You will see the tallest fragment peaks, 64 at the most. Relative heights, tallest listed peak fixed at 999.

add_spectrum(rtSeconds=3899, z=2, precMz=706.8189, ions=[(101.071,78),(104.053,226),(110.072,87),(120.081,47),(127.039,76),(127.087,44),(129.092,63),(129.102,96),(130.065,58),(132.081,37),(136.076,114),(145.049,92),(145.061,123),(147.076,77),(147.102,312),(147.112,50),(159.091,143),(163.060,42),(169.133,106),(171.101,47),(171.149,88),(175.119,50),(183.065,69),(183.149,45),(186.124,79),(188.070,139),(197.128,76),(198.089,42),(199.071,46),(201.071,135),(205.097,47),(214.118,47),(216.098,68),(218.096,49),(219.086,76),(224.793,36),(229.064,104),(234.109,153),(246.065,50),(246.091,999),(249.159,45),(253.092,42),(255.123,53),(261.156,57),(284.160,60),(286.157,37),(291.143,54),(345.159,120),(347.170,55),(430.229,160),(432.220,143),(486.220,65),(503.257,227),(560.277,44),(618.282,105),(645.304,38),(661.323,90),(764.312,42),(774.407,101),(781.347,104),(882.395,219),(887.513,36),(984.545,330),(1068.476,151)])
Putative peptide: MNVWTYDAGNNK, 0.99
Monoisotopic mass: 1411.6190 Da
Error: +3.0 ppm
Intensity explained: 46%
Bonds covered: 9 of 11
Explained peaks: {"104.053": "imm. M", "129.102": "y1-H2O+", "136.076": "imm. Y", "147.112": "y1+", "159.091": "imm. W", "186.124": "internal NV-CO", "214.118": "internal NV", "218.096": "a2+", "229.064": "b2-NH3+", "246.091": "b2+", "261.156": "y2+", "286.157": "internal VW", "345.159": "b3+", "432.220": "y4+", "503.257": "y5+", "618.282": "y6+", "781.347": "y7+", "882.395": "y8+", "1068.476": "y9+"}

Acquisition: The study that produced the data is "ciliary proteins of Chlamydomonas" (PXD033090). Sample from Chlamydomonas reinhardtii. The sample: strain: 21gr (CC-1690, mt+); genotype: wild type; material: cilia. The proteins had been digested by trypsin. Instrument: Q Exactive HF; fragmentation: HCD.